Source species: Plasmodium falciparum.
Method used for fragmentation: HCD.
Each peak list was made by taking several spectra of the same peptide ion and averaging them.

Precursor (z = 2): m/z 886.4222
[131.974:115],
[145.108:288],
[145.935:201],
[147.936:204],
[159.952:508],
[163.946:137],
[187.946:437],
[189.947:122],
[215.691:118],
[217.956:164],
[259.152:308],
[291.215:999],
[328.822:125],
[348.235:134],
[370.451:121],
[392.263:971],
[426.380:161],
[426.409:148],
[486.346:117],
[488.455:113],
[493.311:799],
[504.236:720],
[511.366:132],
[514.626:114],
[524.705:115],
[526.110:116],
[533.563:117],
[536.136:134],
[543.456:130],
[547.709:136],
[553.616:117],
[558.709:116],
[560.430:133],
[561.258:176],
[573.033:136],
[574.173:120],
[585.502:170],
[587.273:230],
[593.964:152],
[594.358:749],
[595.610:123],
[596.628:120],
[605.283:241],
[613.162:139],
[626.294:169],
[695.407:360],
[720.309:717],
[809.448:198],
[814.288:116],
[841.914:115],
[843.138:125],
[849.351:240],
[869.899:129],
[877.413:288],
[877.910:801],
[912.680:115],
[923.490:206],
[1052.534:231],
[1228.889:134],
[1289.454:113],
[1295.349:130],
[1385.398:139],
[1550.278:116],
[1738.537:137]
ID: [iTRAQ4plex]-NMNTDENNTTTTK[iTRAQ4plex]
Conf.: 99%
Alternatives: -
PTMs: an iTRAQ 4-plex tag on the N-terminus and an iTRAQ 4-plex tag on K13
Formula: C64[13C]6H118N20[15N]2O29S
Calculated mass: 1770.8298 Da
Cleavages seen: 11 of 12
Ions assigned:
291.215	y1 +K[iTRAQ4plex]
392.263	y2 +T
493.311	y3 +T
594.358	y4 +T
695.407	y5 +T
809.448	y6 +N
923.490	y7 +N
1052.534	y8 +E
259.152	b1 +[iTRAQ4plex]-N
504.236	b3 +MN
605.283	b4 +T
720.309	b5 +D
849.351	b6 +E
626.294	y10-NH3^2
587.273	b4-H2O
877.413	prec-H2O^2
877.910	prec-NH3^2
145.108	intact tag